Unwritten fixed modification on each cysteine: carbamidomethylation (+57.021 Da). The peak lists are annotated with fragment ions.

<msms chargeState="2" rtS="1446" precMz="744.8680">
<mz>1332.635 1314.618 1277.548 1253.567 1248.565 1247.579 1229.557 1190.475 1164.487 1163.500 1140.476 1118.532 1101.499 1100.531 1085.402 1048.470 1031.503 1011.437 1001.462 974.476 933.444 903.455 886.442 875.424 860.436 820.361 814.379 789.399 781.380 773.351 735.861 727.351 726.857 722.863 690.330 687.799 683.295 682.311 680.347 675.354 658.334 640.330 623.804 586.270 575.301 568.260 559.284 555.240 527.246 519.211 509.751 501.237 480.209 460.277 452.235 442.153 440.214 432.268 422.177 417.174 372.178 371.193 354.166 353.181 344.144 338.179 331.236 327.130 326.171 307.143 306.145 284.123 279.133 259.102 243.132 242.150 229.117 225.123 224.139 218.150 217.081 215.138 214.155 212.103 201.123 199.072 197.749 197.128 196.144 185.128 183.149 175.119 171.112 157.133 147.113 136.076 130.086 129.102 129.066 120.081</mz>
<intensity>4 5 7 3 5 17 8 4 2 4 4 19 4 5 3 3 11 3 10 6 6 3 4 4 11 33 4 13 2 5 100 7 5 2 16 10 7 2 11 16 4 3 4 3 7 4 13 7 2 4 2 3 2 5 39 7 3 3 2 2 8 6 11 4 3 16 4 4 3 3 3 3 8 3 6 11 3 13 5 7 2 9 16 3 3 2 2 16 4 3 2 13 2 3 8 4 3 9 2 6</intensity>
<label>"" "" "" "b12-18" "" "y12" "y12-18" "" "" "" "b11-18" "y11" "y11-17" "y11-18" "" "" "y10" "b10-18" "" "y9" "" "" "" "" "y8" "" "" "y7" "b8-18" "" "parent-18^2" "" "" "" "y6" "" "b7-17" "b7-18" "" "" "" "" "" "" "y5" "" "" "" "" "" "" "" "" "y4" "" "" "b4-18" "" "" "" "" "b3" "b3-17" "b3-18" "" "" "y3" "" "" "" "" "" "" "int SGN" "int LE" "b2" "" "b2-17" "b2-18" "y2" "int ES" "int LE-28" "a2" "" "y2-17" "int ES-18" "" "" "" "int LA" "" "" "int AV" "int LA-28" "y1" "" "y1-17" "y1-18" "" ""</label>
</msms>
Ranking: {"QLESGNAVDDELAK": "fairly confident, 90%"}
Modifications: none
Elemental formula: C61H101N17O26
Theoretical neutral mass: 1487.7104 Da
Bonds covered: 12 of 13
Neutral mass: 1487.721 Da
Residues whose order the peaks leave open: Q1-L2

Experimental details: Proteins were subjected to digestion with trypsin. The method of fragmentation was HCD.